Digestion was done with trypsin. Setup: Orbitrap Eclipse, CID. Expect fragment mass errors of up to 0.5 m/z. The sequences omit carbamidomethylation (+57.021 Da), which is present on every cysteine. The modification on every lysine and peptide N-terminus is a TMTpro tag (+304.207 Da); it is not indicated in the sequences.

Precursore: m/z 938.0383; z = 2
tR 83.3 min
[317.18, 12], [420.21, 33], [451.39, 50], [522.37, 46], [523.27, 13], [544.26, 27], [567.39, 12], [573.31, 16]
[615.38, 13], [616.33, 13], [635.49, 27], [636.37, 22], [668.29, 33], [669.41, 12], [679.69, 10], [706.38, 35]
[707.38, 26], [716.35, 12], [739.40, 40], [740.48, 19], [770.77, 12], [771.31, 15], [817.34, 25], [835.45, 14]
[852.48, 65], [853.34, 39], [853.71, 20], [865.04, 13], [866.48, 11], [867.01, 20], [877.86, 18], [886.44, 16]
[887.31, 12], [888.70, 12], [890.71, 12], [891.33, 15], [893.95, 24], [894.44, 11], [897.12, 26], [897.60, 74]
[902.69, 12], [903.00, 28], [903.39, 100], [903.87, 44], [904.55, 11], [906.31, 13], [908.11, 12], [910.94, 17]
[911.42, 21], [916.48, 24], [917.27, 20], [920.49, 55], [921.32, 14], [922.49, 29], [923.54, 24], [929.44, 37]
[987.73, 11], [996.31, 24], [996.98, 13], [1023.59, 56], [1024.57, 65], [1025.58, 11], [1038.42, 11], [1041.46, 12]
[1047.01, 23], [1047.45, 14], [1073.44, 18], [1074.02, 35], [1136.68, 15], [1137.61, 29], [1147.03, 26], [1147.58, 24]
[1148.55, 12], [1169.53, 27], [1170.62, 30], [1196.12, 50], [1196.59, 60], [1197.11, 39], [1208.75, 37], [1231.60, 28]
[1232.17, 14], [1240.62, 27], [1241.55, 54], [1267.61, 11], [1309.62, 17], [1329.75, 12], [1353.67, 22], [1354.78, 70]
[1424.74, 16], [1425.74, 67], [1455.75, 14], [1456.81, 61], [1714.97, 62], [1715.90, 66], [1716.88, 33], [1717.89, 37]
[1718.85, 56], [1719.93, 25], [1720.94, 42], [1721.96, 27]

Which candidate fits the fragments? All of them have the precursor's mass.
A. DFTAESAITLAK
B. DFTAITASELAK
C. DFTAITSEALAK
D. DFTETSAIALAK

C

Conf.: near certain, 99%
Matched peaks:
420.21,b1
451.39,y1
522.37,y2
523.27,y2 M+1
567.39,b2
635.49,y3
668.29,b3
669.41,b3 M+1
706.38,y4
739.40,b4
740.48,b4 M+1
835.45,y5
852.48,b5
853.34,b5 M+1
922.49,y6
1023.59,y7
1136.68,y8
1169.53,b8
1240.62,b9
1353.67,b10
1424.74,b11
1455.75,y11